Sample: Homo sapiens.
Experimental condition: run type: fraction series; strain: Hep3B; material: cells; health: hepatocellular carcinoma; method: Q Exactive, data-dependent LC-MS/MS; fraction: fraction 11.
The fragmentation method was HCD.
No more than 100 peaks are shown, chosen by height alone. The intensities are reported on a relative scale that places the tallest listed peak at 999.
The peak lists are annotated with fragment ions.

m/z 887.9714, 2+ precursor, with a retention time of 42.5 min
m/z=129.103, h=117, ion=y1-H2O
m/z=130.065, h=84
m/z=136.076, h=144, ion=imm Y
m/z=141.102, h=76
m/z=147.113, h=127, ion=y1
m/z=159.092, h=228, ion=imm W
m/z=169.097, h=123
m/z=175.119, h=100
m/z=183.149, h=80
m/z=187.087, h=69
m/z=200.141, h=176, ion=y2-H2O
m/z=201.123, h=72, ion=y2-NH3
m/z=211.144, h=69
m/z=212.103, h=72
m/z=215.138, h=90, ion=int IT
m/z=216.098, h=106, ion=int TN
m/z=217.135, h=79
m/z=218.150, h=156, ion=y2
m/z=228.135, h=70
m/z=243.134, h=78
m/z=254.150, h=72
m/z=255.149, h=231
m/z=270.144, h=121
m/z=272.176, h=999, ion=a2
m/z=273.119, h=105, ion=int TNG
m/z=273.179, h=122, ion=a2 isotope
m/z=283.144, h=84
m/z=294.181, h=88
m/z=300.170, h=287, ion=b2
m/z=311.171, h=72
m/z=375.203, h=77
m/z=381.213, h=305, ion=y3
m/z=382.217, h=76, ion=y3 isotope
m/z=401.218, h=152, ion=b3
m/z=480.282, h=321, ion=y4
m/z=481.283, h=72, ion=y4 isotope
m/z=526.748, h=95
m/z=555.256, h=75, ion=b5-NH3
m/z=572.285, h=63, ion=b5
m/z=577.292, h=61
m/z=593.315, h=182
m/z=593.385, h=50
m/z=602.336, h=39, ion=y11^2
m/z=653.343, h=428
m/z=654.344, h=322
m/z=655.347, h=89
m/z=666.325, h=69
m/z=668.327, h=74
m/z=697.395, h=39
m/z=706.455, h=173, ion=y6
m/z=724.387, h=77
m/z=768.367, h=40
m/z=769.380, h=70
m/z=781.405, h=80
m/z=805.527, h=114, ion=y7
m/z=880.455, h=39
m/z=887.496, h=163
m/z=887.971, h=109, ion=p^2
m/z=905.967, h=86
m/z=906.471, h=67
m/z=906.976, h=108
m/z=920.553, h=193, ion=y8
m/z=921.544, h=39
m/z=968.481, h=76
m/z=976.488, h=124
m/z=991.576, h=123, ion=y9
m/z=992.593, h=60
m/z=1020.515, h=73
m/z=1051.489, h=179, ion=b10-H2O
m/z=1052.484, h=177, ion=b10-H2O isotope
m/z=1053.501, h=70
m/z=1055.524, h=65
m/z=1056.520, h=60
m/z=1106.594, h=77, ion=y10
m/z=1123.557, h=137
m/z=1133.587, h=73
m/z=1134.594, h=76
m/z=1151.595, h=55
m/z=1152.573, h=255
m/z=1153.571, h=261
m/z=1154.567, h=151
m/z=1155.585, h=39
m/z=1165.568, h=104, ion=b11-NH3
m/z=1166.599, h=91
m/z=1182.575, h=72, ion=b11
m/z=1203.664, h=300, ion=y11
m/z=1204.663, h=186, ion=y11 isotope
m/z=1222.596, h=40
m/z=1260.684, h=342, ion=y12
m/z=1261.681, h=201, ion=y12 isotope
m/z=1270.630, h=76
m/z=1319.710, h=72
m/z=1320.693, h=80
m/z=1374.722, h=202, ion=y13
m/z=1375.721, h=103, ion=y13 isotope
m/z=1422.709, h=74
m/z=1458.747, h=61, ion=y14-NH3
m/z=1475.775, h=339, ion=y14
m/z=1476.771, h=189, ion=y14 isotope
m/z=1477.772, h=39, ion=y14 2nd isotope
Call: WITNGPDADVLIVYAK, probability 99%
Mods: none; Chemical formula: C83H127N19O24; Calculated monoisotopic mass: 1773.9301 Da; Error: -1.1 ppm; From protein: Isovaleryl-CoA dehydrogenase, mitochondrial (IVD, P26440); Species: Homo sapiens; Order not shown by the fragments: W1-I2